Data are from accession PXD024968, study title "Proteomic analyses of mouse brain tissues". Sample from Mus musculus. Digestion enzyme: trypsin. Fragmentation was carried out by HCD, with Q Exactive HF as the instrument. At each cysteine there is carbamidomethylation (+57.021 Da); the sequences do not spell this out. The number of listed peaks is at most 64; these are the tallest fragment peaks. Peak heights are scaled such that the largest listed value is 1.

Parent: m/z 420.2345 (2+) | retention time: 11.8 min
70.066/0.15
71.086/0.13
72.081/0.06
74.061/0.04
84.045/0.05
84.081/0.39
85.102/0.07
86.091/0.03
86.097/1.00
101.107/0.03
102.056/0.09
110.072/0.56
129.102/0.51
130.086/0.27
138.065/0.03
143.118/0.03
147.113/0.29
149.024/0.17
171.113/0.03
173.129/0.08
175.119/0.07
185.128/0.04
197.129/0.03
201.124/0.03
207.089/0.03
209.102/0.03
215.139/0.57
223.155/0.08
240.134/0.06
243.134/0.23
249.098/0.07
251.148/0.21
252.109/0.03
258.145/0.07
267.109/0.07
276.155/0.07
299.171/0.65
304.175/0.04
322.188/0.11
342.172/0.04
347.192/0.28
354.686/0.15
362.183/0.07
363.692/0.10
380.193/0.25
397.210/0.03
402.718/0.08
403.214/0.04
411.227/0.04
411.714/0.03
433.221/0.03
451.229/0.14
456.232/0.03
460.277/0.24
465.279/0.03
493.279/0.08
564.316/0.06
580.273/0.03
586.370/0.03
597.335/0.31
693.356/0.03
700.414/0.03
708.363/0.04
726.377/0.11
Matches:
  LEHLAEK, 80%
Measured neutral mass: 838.454 Da
Ion assignments: 84.045 -> Imm-E-H2O, 84.081 -> Imm-K-NH3, 86.097 -> Imm-L/I, 101.107 -> Imm-K, 102.056 -> Imm-E, 110.072 -> Imm-H, 129.102 -> y(1)-H2O, 130.086 -> y(1)-NH3, 147.113 -> y(1), 185.128 -> internal LA, 215.139 -> a(2), 223.155 -> internal HL-CO, 243.134 -> b(2), 249.098 -> internal EH-H2O, 251.148 -> internal HL, 258.145 -> y(2)-H2O, 267.109 -> internal EH, 276.155 -> y(2), 299.171 -> y(5)++, 322.188 -> internal HLA, 347.192 -> y(3), 354.686 -> y(6)-H2O++, 362.183 -> b(3)-H2O, 363.692 -> y(6)++, 380.193 -> b(3), 411.227 -> precursor-H2O++, 451.229 -> internal EHLA, 460.277 -> y(4), 465.279 -> a(4), 493.279 -> b(4), 564.316 -> b(5), 597.335 -> y(5), 693.356 -> b(6), 708.363 -> y(6)-H2O, 726.377 -> y(6)